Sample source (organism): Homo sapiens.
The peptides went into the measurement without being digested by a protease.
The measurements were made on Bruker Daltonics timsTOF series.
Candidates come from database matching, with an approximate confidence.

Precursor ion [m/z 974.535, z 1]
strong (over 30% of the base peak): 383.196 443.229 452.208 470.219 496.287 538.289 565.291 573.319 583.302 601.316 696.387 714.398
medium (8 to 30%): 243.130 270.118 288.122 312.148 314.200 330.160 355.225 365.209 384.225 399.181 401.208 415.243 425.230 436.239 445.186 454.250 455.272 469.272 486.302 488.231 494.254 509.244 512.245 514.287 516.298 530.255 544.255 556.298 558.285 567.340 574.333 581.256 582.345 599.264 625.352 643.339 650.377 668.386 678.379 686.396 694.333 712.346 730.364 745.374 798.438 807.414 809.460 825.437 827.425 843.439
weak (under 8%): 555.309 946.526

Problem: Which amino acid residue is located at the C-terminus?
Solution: The residue is leucine or isoleucine (L/I).

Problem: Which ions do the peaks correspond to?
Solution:
| m/z | ion |
|---|---|
| 574.33 | y5+ |
| 488.23 | b5+ |
| 601.32 | b6+ |
| 714.40 | b7+ |
| 843.44 | b8+ |
| 243.13 | y2-H2O+ |
| 470.22 | b5-H2O+ |
| 583.30 | b6-H2O+ |
| 696.39 | b7-H2O+ |
| 825.44 | b8-H2O+ |
| 573.32 | a6+ |
| 686.40 | a7+ |
| 312.15 | int(ESI-H2O) |
| 314.20 | int(ISL) |
| 330.16 | int(ESI) |

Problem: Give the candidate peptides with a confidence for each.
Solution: AESISLLEL
Match confidence: 99%

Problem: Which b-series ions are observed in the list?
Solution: b5, b6, b7 and b8.